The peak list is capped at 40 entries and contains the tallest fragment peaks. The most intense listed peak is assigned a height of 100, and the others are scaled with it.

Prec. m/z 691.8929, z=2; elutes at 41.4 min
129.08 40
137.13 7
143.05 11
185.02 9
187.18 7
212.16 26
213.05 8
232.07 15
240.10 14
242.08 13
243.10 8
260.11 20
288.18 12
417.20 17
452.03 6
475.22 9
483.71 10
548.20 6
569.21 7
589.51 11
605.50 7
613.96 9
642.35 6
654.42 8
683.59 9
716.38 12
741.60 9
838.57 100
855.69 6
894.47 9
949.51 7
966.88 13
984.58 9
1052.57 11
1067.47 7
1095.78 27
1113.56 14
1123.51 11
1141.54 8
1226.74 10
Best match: [Carbamidomethyl]-VMEKPSPLLVGR 80%
Observed mass: 1381.771 Da
Identified fragments: 129.08: a1; 232.07: y2; 260.11: a2; 288.18: b2; 417.20: b3; 483.71: y9^2; 548.20: y10^2; 613.96: y11^2; 642.35: b5; 654.42: y6; 741.60: y7; 838.57: y8; 949.51: y9-NH3; 966.88: y9; 1052.57: b9; 1095.78: y10; 1226.74: y11

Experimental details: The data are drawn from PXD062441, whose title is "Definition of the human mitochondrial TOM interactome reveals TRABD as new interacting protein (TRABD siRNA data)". The specimen is from Homo sapiens. Experimental condition: strain: HEK293 Flp-In T-REx; material: whole cell lysate; medium: SILAC DMEM high glucose with 10% dialyzed FBS; time: 72 h after siRNA transfection; silac mix: TRABD siRNA versus non-targeting siRNA. The proteins underwent trypsin digestion. Run on Orbitrap Ascend, fragmented with HCD. Expect fragment mass errors of up to 0.5 m/z.